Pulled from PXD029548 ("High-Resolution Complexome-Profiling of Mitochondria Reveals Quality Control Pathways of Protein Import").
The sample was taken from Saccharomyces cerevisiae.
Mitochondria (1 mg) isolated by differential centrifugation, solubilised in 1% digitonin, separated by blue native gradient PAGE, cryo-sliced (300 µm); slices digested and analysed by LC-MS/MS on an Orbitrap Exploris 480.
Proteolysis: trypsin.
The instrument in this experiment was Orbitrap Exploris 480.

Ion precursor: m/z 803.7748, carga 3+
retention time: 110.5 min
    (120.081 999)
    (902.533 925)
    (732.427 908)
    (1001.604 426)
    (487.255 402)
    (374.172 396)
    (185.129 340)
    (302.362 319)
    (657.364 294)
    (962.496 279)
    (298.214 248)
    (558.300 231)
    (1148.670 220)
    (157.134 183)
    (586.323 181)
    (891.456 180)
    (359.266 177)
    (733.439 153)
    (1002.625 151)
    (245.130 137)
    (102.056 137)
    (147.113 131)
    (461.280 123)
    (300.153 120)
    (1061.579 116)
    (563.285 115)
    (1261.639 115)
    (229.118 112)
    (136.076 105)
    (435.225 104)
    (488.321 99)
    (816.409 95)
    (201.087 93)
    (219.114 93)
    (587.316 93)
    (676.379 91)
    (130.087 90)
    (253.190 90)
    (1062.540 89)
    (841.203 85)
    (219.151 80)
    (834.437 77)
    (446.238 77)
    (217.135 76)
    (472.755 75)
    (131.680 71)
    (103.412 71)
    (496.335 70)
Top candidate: IAIYSGASAGAVEAFVVAPFELVK (prob. 99%)
Modified residues: none | Formula: C114H177N25O32 | Calculated monoisotopic mass: 2408.2991 Da | Measured neutral mass: 2408.303 Da | Order not fixed by the main ion series: I1-A2, S5-A7, S8-A9, E13-A14, V17-A18, P19-E21, L22-V23
Fragment assignments:
ion	m/z
immonium E	102.056
immonium F	120.081
y1-NH3	130.087
immonium Y	136.076
y1	147.113
a2	157.134
b2	185.129
int EA	201.087
int PF-CO	217.135
int AF	219.114
int VE	229.118
int PF	245.130
b3	298.214
y3	359.266
int PFE	374.172
int AIYS	435.225
b4	461.280
int PFEL	487.255
int PFELV	586.323
b6-H2O	587.316
b7	676.379
y6	732.427
b9-H2O	816.409
b9	834.437
b10	891.456
y8	902.533
b11	962.496
y9	1001.604
b12	1061.579
y10	1148.670
b14	1261.639